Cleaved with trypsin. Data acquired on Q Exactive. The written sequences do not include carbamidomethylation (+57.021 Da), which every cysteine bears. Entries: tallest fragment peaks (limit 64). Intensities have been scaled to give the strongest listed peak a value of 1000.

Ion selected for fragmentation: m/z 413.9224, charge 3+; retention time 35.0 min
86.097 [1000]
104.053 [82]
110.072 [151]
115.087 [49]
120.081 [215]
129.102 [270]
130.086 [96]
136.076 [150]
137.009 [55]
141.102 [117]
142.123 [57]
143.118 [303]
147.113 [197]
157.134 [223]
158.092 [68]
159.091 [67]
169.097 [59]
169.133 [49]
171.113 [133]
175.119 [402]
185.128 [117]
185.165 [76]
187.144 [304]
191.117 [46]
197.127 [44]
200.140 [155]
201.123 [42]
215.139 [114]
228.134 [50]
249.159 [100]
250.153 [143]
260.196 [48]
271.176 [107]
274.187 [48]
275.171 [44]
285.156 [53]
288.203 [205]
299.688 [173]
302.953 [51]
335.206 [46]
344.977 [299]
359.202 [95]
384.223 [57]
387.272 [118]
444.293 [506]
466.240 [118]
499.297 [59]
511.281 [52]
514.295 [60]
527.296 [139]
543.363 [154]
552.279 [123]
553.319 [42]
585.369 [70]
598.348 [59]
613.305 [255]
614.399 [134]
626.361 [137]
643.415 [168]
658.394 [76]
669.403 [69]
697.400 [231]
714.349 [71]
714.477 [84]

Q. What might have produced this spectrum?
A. AGREIVAVGVLR
Match probability: 0.99
Also possible: -

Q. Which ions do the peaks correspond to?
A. 86.097 imm(L/I); 444.293 y4; 175.119 y1; 697.400 b7; 288.203 y2; 543.363 y5; 527.296 b5; 626.361 b6; 614.399 y6; 387.272 y3; 271.176 y2-17; 669.403 a7; 158.092 y1-17; 499.297 a5; 228.134 int AVG

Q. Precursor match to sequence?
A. Expected m/z 413.9226; deviation -0.4 ppm.